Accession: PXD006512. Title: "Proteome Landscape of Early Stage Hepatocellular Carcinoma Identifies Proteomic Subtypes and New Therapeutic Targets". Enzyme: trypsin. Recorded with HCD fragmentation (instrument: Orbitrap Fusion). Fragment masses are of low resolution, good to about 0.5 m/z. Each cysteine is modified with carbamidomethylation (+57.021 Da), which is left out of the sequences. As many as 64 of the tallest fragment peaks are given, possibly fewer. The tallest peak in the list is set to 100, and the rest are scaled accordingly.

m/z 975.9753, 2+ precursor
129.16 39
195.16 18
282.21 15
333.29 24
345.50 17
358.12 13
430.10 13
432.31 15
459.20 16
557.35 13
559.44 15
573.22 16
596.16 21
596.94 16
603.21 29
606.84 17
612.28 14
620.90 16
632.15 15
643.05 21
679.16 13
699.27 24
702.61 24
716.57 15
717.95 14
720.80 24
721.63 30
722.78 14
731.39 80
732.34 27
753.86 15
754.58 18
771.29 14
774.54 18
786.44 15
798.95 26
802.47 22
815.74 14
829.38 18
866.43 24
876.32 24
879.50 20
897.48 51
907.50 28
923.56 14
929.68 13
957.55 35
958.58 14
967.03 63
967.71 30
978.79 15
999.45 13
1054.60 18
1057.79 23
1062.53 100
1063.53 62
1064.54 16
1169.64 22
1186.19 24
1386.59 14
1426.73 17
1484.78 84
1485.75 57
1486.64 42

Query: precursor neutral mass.
Computed: 1949.936 Da. Method: (m/z − 1.00728) × 2.

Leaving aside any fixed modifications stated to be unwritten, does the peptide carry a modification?
None.

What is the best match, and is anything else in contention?
#1 HGSWGSGLDMHTKPWVR: 0.99

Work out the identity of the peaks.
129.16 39 ?
195.16 18 b2
282.21 15 b3
333.29 24 ?
345.50 17 ?
358.12 13 ?
430.10 13 ?
432.31 15 ?
459.20 16 ?
557.35 13 y4
559.44 15 ?
573.22 16 ?
596.16 21 ?
596.94 16 ?
603.21 29 ?
606.84 17 ?
612.28 14 b6
620.90 16 ?
632.15 15 ?
643.05 21 ?
679.16 13 ?
699.27 24 ?
702.61 24 ?
716.57 15 ?
717.95 14 ?
720.80 24 ?
721.63 30 ?
722.78 14 ?
731.39 80 ?
732.34 27 ?
753.86 15 ?
754.58 18 ?
771.29 14 ?
774.54 18 ?
786.44 15 y6
798.95 26 ?
802.47 22 ?
815.74 14 ?
829.38 18 ?
866.43 24 ?
876.32 24 ?
879.50 20 ?
897.48 51 b9
907.50 28 y16 2+
923.56 14 y7
929.68 13 ?
957.55 35 ?
958.58 14 ?
967.03 63 precursor-H2O 2+
967.71 30 ?
978.79 15 ?
999.45 13 ?
1054.60 18 y8
1057.79 23 ?
1062.53 100 ?
1063.53 62 ?
1064.54 16 ?
1169.64 22 y9
1186.19 24 ?
1386.59 14 ?
1426.73 17 y12
1484.78 84 ?
1485.75 57 ?
1486.64 42 ?